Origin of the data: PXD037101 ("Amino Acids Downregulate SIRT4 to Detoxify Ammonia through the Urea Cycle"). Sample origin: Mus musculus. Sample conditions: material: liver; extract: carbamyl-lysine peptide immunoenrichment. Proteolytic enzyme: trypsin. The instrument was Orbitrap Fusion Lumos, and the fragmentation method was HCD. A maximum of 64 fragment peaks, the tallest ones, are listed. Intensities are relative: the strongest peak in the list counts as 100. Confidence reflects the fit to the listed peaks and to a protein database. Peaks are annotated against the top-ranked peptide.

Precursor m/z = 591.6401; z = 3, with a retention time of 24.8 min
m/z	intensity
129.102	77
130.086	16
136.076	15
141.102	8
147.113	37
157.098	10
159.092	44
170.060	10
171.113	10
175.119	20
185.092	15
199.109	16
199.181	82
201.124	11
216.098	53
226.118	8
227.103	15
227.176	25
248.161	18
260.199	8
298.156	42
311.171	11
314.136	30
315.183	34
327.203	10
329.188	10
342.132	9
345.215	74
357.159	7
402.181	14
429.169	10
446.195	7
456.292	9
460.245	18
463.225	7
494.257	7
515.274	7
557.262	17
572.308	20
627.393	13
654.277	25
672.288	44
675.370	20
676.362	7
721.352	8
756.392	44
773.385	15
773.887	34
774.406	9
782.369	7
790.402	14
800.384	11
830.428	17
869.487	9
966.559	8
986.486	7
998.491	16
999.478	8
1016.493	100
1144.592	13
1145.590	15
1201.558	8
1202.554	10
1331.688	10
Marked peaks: y1-H2O (129.10) | y1-NH3 (130.09) | y1 (147.11) | imm(W) (159.09) | PT-CO internal (171.11) | PT internal (199.11) | a2 (199.18) | LS internal (201.12) | PE internal (227.10) | b2 (227.18) | y2 (248.16) | DPT internal (314.14) | WK internal (315.18) | y3-H2O (327.20) | y6-H2O 2+ (329.19) | PED internal (342.13) | y3 (345.22) | y4 (460.25) | PEDSK internal (557.26) | PEDSKD internal (672.29) | y6 (675.37) | y12-H2O 2+ (721.35) | y7-NH3 (773.39) | y13 2+ (773.89) | y7 (790.40) | y14 2+ (830.43) | y9-H2O (998.49) | y9-NH3 (999.48) | y9 (1016.49) | y10 (1144.59) | y10 isotope (1145.59)
Sequence: ILSQ[+0.9840]WKPEDSKDPTK - 95%
PTMs: deamidation on Q4
Mass error: -0.4 ppm
Explained intensity: 65%
Bonds covered: 10 of 14
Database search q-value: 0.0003
From protein: Kynurenine/alpha-aminoadipate aminotransferase, mitochondrial (Aadat, Q9WVM8)
Protein positions: 174-188
Species: Mus musculus
Measured neutral mass: 1771.898 Da
Residues the ladder does not order: S3-W5, P7-E8, S10-K11